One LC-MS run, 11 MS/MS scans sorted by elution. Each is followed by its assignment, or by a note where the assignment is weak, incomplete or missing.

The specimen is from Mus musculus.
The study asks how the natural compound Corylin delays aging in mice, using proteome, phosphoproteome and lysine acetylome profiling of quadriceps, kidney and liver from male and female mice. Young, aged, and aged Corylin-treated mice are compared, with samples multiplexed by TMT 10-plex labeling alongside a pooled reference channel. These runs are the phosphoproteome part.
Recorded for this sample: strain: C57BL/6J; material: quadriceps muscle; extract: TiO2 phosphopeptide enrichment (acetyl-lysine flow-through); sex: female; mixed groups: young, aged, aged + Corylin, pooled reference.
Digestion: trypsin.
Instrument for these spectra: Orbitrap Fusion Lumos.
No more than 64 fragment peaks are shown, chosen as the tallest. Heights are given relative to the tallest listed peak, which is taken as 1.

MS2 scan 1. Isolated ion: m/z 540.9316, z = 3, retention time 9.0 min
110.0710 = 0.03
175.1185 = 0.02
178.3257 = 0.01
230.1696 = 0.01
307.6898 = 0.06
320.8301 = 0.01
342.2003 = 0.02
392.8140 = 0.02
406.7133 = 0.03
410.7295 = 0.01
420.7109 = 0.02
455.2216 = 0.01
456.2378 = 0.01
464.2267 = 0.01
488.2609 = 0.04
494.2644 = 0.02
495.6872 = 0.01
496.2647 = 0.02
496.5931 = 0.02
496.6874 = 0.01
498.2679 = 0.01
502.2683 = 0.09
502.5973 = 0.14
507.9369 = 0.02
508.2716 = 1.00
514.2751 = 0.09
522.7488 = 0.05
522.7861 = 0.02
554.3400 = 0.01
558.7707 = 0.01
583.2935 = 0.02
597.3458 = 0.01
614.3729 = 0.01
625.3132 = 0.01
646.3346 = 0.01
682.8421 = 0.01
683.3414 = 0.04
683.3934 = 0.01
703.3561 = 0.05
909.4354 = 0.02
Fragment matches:
508.2716 prec-H3PO4³⁺
307.6898 y5²⁺
703.3561 b6
110.0710 immonium H
175.1185 y1
909.4354 b8-H3PO4
583.2935 y12-H3PO4²⁺
420.7109 b7²⁺
342.2003 y6-H3PO4²⁺
646.3346 b5
455.2216 b8-H3PO4²⁺
625.3132 b11-H3PO4²⁺
410.7295 y7-H3PO4²⁺
614.3729 y5
597.3458 y5-NH3
683.3934 y6-H3PO4
230.1696 whole tag
Candidate: (tmt)-QGSGSGHS(ph)PSRVR (prob. 0.99)
Monoisotopic mass: 1619.7732 Da
Species: Homo sapiens
Observed mass: 1619.773 Da

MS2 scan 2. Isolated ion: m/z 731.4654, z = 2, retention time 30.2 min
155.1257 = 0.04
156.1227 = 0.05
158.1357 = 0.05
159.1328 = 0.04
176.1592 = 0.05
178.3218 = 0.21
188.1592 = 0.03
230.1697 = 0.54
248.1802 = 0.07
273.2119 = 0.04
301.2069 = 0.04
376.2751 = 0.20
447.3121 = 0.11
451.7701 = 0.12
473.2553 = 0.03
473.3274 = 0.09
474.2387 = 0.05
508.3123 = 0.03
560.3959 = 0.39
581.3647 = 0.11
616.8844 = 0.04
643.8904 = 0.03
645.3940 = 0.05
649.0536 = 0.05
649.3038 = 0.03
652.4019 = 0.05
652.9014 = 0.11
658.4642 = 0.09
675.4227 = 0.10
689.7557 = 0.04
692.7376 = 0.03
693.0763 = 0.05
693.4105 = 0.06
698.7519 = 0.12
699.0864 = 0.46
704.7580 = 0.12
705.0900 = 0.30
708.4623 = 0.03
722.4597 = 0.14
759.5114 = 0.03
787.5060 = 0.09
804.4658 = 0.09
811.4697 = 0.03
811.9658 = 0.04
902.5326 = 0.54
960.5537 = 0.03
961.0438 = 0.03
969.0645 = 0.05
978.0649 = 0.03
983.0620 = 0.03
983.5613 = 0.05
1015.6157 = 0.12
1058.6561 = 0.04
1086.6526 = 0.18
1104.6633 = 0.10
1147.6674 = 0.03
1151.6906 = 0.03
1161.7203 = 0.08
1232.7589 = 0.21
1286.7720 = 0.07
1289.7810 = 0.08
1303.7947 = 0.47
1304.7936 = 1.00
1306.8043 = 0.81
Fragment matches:
902.5326 b4
230.1697 whole tag
560.3959 y3
376.2751 y1
1086.6526 b6
722.4597 prec-H2O²⁺
1015.6157 b5
451.7701 b4²⁺
581.3647 y6²⁺
447.3121 y2
675.4227 y4
804.4658 y5
787.5060 b3
658.4642 b2
1161.7203 y6
301.2069 b1
1058.6561 a6
273.2119 a1
759.5114 a3
508.3123 b5²⁺
Candidate: (tmt)-AK(tmt)EDLAK(tmt) (prob. 0.99)
Monoisotopic mass: 1460.9171 Da
Observed mass: 1460.916 Da

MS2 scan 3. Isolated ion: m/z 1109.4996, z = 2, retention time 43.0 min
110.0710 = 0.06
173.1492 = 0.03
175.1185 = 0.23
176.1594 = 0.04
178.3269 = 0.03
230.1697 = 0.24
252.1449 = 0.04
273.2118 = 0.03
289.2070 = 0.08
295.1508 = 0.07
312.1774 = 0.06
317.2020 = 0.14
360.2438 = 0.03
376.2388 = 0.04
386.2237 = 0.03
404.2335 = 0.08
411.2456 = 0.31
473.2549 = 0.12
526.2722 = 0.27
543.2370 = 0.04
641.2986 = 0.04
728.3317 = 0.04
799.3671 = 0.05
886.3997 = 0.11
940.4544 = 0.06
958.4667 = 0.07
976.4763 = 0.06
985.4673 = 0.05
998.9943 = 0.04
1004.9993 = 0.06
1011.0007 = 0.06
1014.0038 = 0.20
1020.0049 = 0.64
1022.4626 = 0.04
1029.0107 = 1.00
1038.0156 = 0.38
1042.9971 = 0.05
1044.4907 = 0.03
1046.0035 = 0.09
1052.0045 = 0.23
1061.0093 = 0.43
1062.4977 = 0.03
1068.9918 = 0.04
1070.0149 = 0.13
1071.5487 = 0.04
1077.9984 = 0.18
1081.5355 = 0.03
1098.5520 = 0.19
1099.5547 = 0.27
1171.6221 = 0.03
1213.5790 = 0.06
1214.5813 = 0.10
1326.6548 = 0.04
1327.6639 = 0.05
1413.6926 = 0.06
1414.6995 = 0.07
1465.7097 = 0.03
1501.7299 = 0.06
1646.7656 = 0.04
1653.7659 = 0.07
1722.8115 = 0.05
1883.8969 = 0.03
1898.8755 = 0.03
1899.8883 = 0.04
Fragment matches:
411.2456 y3
526.2722 y4
230.1697 whole tag
175.1185 y1
1098.5520 y10
317.2020 b1
473.2549 b3-H3PO4
886.3997 y8
404.2335 b2
289.2070 a1
1414.6995 y13 isotope
295.1508 y2-NH3
312.1774 y2
1413.6926 y13
1213.5790 y11
110.0710 immonium H
799.3671 y7
1327.6639 y12 isotope
985.4673 y9
728.3317 y6
376.2388 a2
543.2370 a3
1326.6548 y12
641.2986 y5
386.2237 b2-H2O
Candidate: (tmt)-SSS(ph)M(ox)SSIDLVSASDDVHR (prob. 0.65); (tmt)-SSSM(ox)S(ph)SIDLVSASDDVHR (prob. 0.30)
These differ only in where the modification sits.
Species: Mus musculus
Observed mass: 2216.985 Da

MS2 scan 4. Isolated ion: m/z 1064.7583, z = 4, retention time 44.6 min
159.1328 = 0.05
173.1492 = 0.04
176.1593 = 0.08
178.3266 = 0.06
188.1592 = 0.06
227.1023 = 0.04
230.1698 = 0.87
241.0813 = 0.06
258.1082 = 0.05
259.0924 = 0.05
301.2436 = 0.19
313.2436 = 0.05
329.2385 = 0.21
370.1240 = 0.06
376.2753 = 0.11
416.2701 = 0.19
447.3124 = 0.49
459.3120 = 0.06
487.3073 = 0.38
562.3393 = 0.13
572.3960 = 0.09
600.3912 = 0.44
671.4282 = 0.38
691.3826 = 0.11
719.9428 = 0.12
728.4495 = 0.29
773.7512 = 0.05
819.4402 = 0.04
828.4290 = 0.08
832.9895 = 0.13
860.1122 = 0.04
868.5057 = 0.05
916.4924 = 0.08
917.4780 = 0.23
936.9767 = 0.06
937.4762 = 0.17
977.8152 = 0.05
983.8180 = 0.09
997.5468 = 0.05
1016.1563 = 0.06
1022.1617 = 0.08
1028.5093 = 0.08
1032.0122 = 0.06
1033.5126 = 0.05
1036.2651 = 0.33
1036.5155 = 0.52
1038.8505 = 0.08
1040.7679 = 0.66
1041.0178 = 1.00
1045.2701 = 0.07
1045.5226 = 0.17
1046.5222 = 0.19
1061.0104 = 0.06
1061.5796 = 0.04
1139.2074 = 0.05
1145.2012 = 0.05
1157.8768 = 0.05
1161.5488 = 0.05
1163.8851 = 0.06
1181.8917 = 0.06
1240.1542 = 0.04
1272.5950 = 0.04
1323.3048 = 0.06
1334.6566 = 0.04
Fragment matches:
230.1698 whole tag
447.3124 y2
600.3912 b4
487.3073 b3
671.4282 b5
728.4495 b6
329.2385 b1
301.2436 a1
416.2701 b2
562.3393 y3
376.2753 y1
691.3826 y4
572.3960 a4
1028.5093 y7-NH3
828.4290 PEK(tmt)ED internal
916.4924 y6
936.9767 y12²⁺
459.3120 a3
819.4402 y5
Candidate: (tmt)-VSALAGPS(ph)SDDENEEESK(tmt)PEK(tmt)EDEPQEDAK(tmt) (prob. 0.40); (tmt)-VSALAGPSS(ph)DDENEEESK(tmt)PEK(tmt)EDEPQEDAK(tmt) (prob. 0.30); (tmt)-VSALAGPSSDDENEEES(ph)K(tmt)PEK(tmt)EDEPQEDAK(tmt) (prob. 0.15)
These differ only in where the modification sits.
Species: Mus musculus
Observed mass: 4255.004 Da

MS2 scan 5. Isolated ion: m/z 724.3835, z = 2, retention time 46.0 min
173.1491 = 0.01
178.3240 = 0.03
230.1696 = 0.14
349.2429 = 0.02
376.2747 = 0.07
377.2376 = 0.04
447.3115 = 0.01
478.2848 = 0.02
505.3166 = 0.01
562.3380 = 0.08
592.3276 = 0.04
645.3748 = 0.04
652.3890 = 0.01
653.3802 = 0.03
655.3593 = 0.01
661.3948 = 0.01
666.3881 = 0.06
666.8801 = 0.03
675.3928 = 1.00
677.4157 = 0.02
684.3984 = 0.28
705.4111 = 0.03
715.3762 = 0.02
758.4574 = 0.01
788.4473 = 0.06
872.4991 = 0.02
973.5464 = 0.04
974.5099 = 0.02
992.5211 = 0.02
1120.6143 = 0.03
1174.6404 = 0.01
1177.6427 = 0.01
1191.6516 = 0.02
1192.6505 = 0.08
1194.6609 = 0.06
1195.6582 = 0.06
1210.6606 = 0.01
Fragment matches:
675.3928 prec-H3PO4²⁺
230.1696 whole tag
562.3380 y3
376.2747 y1
788.4473 b5-H3PO4
973.5464 y7-H3PO4
592.3276 b3
377.2376 b1
645.3748 y4-H3PO4
705.4111 b4
715.3762 prec-H2O²⁺
349.2429 a1
974.5099 b7-H3PO4
478.2848 b2
677.4157 a4
872.4991 y6-H3PO4
758.4574 y5-H3PO4
505.3166 y2
Candidate: (tmt)-FTNIT(ph)GEK(tmt) (prob. 0.99)
Monoisotopic mass: 1446.7525 Da
Species: Mus musculus
Observed mass: 1446.752 Da

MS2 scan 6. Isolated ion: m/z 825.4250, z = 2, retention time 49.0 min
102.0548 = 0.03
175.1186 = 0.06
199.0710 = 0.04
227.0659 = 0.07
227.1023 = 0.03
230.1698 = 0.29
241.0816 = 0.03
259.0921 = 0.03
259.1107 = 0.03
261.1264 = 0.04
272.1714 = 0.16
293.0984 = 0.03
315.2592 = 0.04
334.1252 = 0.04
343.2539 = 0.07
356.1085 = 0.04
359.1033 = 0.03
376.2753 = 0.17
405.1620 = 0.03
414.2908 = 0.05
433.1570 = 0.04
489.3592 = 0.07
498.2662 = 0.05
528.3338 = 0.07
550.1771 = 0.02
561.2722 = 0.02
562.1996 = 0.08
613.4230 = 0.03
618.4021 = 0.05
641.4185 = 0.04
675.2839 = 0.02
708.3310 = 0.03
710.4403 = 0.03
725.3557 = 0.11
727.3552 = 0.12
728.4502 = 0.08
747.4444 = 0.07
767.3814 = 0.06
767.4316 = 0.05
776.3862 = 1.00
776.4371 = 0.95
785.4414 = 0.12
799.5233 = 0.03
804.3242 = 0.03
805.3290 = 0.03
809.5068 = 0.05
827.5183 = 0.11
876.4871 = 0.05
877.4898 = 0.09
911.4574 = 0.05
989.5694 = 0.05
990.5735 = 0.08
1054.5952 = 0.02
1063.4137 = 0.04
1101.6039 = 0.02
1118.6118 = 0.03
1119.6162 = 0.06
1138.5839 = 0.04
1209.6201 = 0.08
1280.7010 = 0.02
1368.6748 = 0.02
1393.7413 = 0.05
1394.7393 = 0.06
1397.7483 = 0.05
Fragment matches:
776.4371 prec-H3PO4²⁺
230.1698 whole tag
272.1714 y2
827.5183 b6
725.3557 y7-H3PO4
728.4502 b5
1209.6201 y12-H3PO4
343.2539 b1
528.3338 b3
175.1186 y1
911.4574 y9-H3PO4
809.5068 b6-H2O
414.2908 b2
641.4185 b4
315.2592 a1
1138.5839 y11-H3PO4
102.0548 immonium E
613.4230 a4
710.4403 b5-H2O
805.3290 y7-H2O
799.5233 a6
1280.7010 b11-H3PO4
Candidate: (tmt)-LANISVPASES(ph)PR (prob. 0.85); (tmt)-LANISVPAS(ph)ESPR (prob. 0.10)
These differ only in where the modification sits.
Monoisotopic mass: 1648.8388 Da
Species: Mus musculus
Observed mass: 1648.835 Da

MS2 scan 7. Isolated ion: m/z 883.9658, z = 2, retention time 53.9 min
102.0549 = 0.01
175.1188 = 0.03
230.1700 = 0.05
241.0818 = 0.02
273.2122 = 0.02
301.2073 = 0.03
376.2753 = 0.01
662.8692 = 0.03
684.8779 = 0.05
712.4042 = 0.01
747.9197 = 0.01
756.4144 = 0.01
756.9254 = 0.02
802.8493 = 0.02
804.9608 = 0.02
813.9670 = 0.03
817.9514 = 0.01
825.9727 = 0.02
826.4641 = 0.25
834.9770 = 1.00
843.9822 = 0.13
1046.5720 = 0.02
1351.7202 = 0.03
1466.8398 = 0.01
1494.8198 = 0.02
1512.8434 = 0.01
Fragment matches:
834.9770 prec-H3PO4²⁺
684.8779 y13-H3PO4²⁺
230.1700 whole tag
175.1188 y1
662.8692 b11-H3PO4²⁺
301.2073 b1
1046.5720 y10
273.2122 a1
1494.8198 b13-H3PO4
747.9197 b13-H3PO4²⁺
712.4042 b12-H3PO4²⁺
Candidate: (tmt)-APS(ph)RGGVNFLNVAR (prob. 0.90)
Monoisotopic mass: 1765.9192 Da
Species: Mus musculus
Observed mass: 1765.917 Da

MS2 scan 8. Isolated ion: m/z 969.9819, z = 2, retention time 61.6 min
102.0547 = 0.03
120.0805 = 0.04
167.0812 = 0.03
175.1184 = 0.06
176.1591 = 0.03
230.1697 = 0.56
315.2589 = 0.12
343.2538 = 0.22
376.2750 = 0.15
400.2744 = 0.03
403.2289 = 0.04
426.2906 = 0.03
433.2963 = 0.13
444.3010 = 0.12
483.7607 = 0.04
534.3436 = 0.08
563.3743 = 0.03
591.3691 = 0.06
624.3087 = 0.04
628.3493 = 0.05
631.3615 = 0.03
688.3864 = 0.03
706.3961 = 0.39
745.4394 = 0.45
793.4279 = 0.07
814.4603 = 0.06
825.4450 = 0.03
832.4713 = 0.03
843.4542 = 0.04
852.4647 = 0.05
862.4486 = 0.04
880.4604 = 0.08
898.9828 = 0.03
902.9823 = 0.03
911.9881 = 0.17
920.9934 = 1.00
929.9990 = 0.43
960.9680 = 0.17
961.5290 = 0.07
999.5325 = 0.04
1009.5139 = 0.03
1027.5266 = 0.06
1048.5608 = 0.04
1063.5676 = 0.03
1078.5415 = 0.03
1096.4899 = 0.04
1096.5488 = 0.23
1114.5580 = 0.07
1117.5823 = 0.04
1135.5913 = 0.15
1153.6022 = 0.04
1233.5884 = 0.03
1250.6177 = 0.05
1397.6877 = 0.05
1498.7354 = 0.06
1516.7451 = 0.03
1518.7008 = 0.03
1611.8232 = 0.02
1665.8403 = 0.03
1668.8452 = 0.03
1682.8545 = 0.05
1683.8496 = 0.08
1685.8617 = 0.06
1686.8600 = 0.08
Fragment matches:
920.9934 prec-H3PO4²⁺
230.1697 whole tag
745.4394 y5
706.3961 b4
1096.5488 b8-H3PO4
343.2538 b1
376.2750 y1
1135.5913 y9-H3PO4
433.2963 y2
444.3010 b2
315.2589 a1
534.3436 y3
880.4604 b6
793.4279 b5
961.5290 y7-H3PO4
1027.5266 b7
814.4603 y6-H3PO4
591.3691 b3
1498.7354 y12-H3PO4
1250.6177 y10-H3PO4
1397.6877 y11-H3PO4
852.4647 a6
862.4486 b6-H2O
120.0805 immonium F
1048.5608 y8-H3PO4
999.5325 a7
563.3743 a3
631.3615 y4-NH3
1009.5139 b7-H2O
688.3864 b4-H2O
426.2906 b2-H2O
Candidate: (tmt)-LTFDSSFS(ph)PNTGK(tmt) (prob. 0.99)
Monoisotopic mass: 1937.9542 Da
Species: Mus musculus
Observed mass: 1937.949 Da

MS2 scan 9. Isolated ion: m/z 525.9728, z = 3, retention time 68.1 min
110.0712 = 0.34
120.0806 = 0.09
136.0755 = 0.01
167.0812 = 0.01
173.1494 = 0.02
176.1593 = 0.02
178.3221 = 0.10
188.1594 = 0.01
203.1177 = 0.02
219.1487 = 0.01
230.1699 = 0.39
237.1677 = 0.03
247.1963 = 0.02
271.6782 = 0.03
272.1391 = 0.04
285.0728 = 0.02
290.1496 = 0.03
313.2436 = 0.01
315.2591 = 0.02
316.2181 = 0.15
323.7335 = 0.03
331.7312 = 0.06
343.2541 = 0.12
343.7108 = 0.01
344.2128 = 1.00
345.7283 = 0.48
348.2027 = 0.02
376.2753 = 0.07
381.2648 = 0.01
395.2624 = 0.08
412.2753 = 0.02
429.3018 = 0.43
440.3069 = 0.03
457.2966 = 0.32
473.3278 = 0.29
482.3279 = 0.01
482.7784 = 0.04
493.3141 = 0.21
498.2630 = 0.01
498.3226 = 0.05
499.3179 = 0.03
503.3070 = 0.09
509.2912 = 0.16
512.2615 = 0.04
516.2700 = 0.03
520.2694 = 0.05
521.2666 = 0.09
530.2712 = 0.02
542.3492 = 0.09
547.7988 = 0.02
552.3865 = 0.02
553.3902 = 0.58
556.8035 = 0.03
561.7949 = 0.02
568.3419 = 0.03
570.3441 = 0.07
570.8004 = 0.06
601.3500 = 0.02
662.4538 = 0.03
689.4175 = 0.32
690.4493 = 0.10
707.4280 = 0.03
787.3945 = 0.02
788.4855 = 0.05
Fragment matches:
553.3902 b3
345.7283 b4²⁺
230.1699 whole tag
110.0712 immonium H
689.4175 y4-H3PO4
473.3278 y2
493.3141 prec-H3PO4³⁺
343.2541 b1
690.4493 b4
503.3070 b7-H3PO4²⁺
542.3492 y3-H3PO4
120.0806 immonium F
395.2624 b5²⁺
376.2753 y1
788.4855 y5-H3PO4
512.2615 y6²⁺
440.3069 b2
568.3419 y8-H3PO4²⁺
271.6782 y3-H3PO4²⁺
237.1677 y2²⁺
662.4538 a4
315.2591 a1
787.3945 y4
348.2027 PLH internal
Candidate: (tmt)-IPLHVFS(ph)PK(tmt) (prob. 0.99)
Monoisotopic mass: 1574.8991 Da
Observed mass: 1574.897 Da

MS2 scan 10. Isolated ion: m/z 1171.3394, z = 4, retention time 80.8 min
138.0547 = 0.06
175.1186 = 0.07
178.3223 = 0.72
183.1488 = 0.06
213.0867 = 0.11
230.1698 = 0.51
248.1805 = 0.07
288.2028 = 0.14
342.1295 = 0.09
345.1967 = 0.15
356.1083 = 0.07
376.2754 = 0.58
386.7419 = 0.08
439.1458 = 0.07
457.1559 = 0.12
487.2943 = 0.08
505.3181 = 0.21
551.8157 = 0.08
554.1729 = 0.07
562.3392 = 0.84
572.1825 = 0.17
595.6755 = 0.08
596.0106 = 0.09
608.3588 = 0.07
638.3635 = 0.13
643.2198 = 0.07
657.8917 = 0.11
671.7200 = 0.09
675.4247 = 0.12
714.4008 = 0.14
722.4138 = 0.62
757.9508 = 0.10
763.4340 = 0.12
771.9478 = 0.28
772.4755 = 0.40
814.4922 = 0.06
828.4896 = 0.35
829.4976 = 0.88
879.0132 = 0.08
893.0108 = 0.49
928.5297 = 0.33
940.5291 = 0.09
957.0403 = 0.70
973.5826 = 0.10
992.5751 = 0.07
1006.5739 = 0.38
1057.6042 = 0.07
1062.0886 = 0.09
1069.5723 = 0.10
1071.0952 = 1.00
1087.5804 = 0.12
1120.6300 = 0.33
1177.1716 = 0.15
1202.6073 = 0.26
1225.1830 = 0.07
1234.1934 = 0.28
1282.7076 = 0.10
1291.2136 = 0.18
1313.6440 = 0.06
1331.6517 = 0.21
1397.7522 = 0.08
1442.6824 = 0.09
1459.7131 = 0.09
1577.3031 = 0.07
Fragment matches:
1071.0952 b15²⁺
829.4976 y6
562.3392 y3
957.0403 b13²⁺
722.4138 b8²⁺
376.2754 y1
230.1698 whole tag
893.0108 b11²⁺
772.4755 y5
1006.5739 b14²⁺
828.4896 b10²⁺
928.5297 b12²⁺
1120.6300 b16²⁺
771.9478 b9²⁺
1234.1934 b18²⁺
1202.6073 y9
1331.6517 y10
505.3181 y2
1291.2136 b19²⁺
572.1825 PDEDD internal
1177.1716 b17²⁺
345.1967 b1
714.4008 b15³⁺
638.3635 b13³⁺
763.4340 b9-NH3²⁺
457.1559 PDED internal
1087.5804 y8
675.4247 y4
657.8917 b7²⁺
213.0867 PD internal
1282.7076 b19-NH3²⁺
1069.5723 y8-H2O
973.5826 b4
596.0106 b11³⁺ isotope
1459.7131 y11
1062.0886 b15-H2O²⁺
1442.6824 y11-NH3
940.5291 y7-H2O
342.1295 PDE internal
487.2943 b4²⁺
551.8157 b5²⁺
595.6755 b11³⁺
386.7419 y5²⁺
608.3588 b6²⁺
643.2198 PDEDDA internal
1225.1830 b18-H2O²⁺
1313.6440 y10-H2O
Candidate: (tmt)-DK(tmt)RDELVEVIEAGVEVINNPDEDDAQEDEEGPLGEK(tmt) (prob. 0.99)
Monoisotopic mass: 4681.3339 Da
Species: Mus musculus
Observed mass: 4681.328 Da

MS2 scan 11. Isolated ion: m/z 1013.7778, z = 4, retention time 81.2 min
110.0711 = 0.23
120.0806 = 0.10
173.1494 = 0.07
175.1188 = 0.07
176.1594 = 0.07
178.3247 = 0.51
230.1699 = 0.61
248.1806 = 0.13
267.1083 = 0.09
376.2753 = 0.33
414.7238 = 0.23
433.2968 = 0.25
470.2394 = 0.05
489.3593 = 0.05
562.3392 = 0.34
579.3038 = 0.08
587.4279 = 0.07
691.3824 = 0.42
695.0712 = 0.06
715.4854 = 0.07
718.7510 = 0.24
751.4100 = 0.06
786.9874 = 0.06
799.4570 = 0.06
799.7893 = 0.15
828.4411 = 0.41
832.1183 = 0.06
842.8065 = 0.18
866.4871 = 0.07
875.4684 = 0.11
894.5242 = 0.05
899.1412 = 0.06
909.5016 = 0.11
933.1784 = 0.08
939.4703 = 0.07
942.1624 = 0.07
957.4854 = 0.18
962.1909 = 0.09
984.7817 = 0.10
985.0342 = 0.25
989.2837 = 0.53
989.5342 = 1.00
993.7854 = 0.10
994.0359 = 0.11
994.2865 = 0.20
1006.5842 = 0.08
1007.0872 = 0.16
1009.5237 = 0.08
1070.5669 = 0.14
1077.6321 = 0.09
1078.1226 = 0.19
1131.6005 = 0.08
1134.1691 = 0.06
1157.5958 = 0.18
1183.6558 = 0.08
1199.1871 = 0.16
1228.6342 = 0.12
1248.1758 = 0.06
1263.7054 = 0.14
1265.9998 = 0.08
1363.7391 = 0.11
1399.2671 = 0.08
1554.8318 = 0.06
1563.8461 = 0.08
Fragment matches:
989.5342 prec-H3PO4⁴⁺ isotope
230.1699 whole tag
989.2837 prec-H3PO4⁴⁺
691.3824 y4
828.4411 y5
562.3392 y3
376.2753 y1
433.2968 y2
414.7238 y5²⁺
110.0711 immonium H
1078.1226 b13-H3PO4²⁺
957.4854 y6
1157.5958 y8
1199.1871 b15-H3PO4²⁺
1070.5669 y7
1263.7054 b16-H3PO4²⁺
1228.6342 y9
1363.7391 b18-H3PO4²⁺
875.4684 b16³⁺
267.1083 EH internal
1009.5237 prec-NH3⁴⁺
1183.6558 b14²⁺
1399.2671 b19-H3PO4²⁺
1563.8461 b22-H3PO4²⁺
579.3038 y8²⁺
939.4703 y6-H2O
942.1624 b18³⁺
587.4279 b1
715.4854 b2
1248.1758 b15²⁺
899.1412 b17³⁺
470.2394 y6-H2O²⁺
Candidate: (tmt)-K(tmt)QIDQEK(tmt)S(ph)ELQASLEEAEASLEHEEGK(tmt) (prob. 0.55); (tmt)-K(tmt)QIDQEK(tmt)SELQAS(ph)LEEAEASLEHEEGK(tmt) (prob. 0.40)
These differ only in where the modification sits.
Species: Mus musculus
Observed mass: 4051.082 Da